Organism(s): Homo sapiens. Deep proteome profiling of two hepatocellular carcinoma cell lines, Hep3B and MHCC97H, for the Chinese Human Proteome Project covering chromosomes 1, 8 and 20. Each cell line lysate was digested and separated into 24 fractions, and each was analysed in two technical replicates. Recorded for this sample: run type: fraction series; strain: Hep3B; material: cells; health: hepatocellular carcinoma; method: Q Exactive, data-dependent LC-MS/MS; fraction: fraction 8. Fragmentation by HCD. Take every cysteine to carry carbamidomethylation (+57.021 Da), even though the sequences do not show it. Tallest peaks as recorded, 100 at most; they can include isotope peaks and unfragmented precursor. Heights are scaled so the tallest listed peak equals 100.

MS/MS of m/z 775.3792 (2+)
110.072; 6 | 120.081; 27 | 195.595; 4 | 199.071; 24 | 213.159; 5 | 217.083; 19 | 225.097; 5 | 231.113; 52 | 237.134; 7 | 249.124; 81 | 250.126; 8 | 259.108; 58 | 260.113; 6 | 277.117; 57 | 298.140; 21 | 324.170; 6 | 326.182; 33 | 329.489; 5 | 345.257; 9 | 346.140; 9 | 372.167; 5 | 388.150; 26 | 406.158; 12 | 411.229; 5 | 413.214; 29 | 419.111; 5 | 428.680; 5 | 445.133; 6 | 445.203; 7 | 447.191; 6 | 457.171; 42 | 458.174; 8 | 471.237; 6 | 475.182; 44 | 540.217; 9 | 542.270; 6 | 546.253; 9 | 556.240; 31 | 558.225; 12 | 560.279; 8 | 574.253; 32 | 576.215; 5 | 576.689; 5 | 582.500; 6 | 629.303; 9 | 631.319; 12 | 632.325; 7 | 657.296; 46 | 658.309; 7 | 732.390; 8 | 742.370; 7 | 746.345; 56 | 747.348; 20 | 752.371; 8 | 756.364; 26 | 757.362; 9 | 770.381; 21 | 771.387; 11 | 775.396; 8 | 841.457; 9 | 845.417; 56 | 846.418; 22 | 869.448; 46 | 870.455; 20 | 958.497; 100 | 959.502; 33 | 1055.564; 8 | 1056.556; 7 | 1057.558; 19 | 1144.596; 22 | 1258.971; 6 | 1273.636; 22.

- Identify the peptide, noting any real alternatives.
  EFESVLVDAFSHVA
Confidence: very high

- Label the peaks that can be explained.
  y9 958.50, a2 249.12, b2-H2O 259.11, b2 277.12, y8 845.42, y7 746.35, b4-H2O 475.18, y3 326.18, y9 iso1 959.50, b5-H2O 574.25, y4 413.21, immonium F 120.08, b3-H2O 388.15, internal ES-H2O 199.07, y8 iso1 846.42, y11 1144.60, y12 1273.64, y7 iso1 747.35, internal ES 217.08, y10 1057.56, y6 631.32, b3 406.16, y5 560.28, a2 iso1 250.13, internal HV 237.13, y6 iso1 632.33, y5-H2O 542.27, immonium H 110.07, internal FSHV 471.24, b2-H2O iso1 260.11, internal FSH 372.17, internal SH 225.10, internal VL 213.16

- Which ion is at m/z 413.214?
  m/z: 413.214 | Ion: y4 | Description: the last 4 residues (SHVA), charge 1+

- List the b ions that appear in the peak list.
  b2 and b3.

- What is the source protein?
  Regulation of nuclear pre-mRNA domain-containing protein 1B (RPRD1B, Q9NQG5), residues 80 to 93.

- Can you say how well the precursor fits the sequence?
  Calculation gives m/z 775.3803, hence an error of -1.4 ppm.